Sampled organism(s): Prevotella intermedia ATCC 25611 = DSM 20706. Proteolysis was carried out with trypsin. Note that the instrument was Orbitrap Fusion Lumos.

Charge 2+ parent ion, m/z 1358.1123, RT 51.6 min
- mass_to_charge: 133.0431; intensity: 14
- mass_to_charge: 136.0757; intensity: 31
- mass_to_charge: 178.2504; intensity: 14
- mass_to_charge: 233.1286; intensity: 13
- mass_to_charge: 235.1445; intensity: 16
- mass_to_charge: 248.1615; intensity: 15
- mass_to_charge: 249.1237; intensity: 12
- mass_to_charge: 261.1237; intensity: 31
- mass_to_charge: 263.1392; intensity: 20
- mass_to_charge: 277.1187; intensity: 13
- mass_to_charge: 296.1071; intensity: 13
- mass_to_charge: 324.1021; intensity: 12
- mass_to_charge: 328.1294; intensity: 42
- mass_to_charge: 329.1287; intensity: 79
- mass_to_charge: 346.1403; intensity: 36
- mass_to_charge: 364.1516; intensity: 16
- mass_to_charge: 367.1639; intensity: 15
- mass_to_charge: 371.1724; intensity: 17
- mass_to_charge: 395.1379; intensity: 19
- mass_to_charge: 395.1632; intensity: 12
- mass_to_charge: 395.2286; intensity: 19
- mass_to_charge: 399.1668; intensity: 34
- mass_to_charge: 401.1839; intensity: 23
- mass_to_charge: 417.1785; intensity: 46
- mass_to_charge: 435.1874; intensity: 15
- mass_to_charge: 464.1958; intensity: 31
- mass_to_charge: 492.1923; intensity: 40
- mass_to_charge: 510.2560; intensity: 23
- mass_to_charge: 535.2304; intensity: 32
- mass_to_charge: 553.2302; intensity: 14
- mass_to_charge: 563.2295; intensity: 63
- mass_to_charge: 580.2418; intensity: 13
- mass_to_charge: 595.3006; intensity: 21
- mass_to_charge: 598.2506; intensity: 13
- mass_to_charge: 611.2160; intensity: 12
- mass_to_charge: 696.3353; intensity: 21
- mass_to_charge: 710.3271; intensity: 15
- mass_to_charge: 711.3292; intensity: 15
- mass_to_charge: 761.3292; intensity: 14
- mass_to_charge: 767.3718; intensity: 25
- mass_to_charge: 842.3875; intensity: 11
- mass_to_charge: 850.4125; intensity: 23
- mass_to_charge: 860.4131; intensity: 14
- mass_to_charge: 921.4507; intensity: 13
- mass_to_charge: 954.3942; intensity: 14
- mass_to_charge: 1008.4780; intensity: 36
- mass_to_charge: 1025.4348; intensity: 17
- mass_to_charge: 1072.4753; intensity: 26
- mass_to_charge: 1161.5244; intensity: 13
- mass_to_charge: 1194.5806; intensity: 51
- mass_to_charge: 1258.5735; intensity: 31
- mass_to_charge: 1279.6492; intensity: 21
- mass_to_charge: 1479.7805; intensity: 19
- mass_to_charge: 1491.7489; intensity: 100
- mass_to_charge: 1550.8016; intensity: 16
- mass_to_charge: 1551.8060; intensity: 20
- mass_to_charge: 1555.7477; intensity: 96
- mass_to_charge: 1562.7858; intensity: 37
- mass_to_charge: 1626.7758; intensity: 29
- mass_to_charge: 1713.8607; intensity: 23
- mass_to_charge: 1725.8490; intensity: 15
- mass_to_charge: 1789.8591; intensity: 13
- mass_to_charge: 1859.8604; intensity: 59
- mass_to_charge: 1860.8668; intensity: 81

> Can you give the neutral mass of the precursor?
Multiplying (m/z − 1.00728) by 2 gives a neutral mass of 2714.210 Da.

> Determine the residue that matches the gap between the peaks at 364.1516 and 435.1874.
The residue mass of alanine (A) is 71.0371, which matches the gap of 71.0358.

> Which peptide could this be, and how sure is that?
EFSAYPAC(+57.02)YAPTVSVSAM(+15.99)AWDFTK
ID confidence: very strong, 99%

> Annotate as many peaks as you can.
mz,ion
248.1615,y2
395.2286,y3
510.2560,y4
696.3353,y5
767.3718,y6
1072.4753,y9
1258.5735,y11
1555.7477,y14
1626.7758,y15
1789.8591,y16
277.1187,b2
364.1516,b3
435.1874,b4
598.2506,b5
850.4125,y7-CH4SO
921.4507,y8-CH4SO
1008.4780,y9-CH4SO
1194.5806,y11-CH4SO
1491.7489,y14-CH4SO
1562.7858,y15-CH4SO
1725.8490,y16-CH4SO
346.1403,b3-H2O
417.1785,b4-H2O
580.2418,b5-H2O
249.1237,a2
329.1287,internal PAC(+57.02)
395.1379,internal AC(+57.02)Y
492.1923,internal YPAC(+57.02)
563.2295,internal PAC(+57.02)YA
133.0431,imm C(cam)
136.0757,imm Y

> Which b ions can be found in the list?
b2, b3, b4 and b5.

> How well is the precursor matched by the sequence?
The calculated value is m/z 1358.1089, and the resulting error is +2.5 ppm.